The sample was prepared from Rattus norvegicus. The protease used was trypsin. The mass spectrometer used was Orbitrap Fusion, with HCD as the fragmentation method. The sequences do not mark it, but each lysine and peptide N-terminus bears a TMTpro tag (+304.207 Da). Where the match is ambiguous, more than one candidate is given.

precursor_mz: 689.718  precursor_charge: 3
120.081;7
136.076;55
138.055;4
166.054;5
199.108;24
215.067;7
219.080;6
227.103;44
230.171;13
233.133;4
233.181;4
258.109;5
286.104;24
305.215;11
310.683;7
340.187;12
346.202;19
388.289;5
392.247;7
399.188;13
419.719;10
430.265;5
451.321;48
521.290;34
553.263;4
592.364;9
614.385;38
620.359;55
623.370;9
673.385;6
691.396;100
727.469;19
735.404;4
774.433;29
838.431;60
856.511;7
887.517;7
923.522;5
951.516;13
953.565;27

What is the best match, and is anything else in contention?
SEVAM(+15.99)LYPELYK
How sure: 99%

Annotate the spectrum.
y1	451.321
y2	614.385
y3	727.469
y4	856.511
y5	953.565
b1	392.247
b2	521.290
b3	620.359
b4	691.396
b5	838.431
b6	951.516
b4-H2O	673.385
b5-CH4SO	774.433
b6-CH4SO	887.517
a3	592.364
a6	923.522
internal PE-CO	199.108
internal AM(+15.99)	219.080
internal PE	227.103
internal PEL	340.187
Imm-Y	136.076
tag ion	305.215

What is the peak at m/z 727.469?
Ion: y3. m/z: 727.469. Corresponds to the last 3 residues (LYK), charge 1+.